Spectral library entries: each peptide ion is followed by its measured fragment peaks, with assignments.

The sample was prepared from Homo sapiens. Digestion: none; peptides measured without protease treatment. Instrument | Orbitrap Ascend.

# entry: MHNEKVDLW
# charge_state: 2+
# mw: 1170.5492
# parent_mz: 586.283
ProductMz	Abund	Annotation
110.8650	0.13
113.9896	0.13
120.0810	0.29
129.1026	0.18
132.1024	0.16
135.0344	0.30
136.0757	0.33
140.2323	0.14
142.1996	0.13
187.1080	0.22
188.0707	0.88
201.1238	0.52
205.0979	0.44	y1+
219.5052	0.16
229.1178	0.18
235.1444	0.16
241.1114	0.21	a2+
252.0804	0.22
261.7623	0.16
269.1069	0.91	b2+
318.1820	0.27	y2+
354.6935	0.17
383.0490	0.20
409.9434	0.20
470.2396	0.28
484.2401	0.24	b8++
512.1914	0.32	b4+
533.6456	0.22
601.3303	0.58
619.3206	0.27
671.5294	0.24
715.4149	0.25
789.4180	0.23	y6+
843.4575	0.31
854.3851	0.62	b7+
903.4633	0.61	y7+
911.4218	0.30
943.5229	0.36
1040.5106	1.00	y8+
1109.6680	0.30
Confidence: firm